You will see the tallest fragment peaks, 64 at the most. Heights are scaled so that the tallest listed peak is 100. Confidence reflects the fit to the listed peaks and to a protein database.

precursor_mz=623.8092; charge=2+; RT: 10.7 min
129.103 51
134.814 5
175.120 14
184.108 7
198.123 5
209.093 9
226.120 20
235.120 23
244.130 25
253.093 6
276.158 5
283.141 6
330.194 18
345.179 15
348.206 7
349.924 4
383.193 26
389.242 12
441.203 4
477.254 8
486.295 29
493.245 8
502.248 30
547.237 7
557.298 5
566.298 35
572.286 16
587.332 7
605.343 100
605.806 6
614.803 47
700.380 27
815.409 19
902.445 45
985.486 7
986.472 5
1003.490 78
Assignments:
y8	1003.490
parent-H2O++	614.803
y7	902.445
y9++	566.298
y8++	502.248
y5	700.380
b2	244.130
b2-H2O	226.120
y6	815.409
y4	572.286
b3	345.179
y1	175.120
y8-H2O++	493.245
b5	547.237
y8-H2O	985.486
y8-NH3	986.472
ID: DKTSDKSFYR - 0.99
PTMs: none; Mass error: +3.9 ppm; Intensity explained: 54%; Backbone bonds with an ion: 7 of 9; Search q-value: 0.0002; Neutral mass: 1245.604 Da; Residues the ladder does not order: S7-Y9

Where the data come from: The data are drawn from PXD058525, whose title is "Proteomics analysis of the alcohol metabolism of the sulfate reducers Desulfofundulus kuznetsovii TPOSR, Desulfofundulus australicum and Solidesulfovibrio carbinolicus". Conditions of this sample: material: cells; genotype: wild type; treatment: electron donor: methanol; dose: 20 mM; medium: sulfate basal medium with cobalt and vitamin B12; time: mid-exponential phase. The protease used was trypsin. Acquisition: HCD on Orbitrap Exploris 480.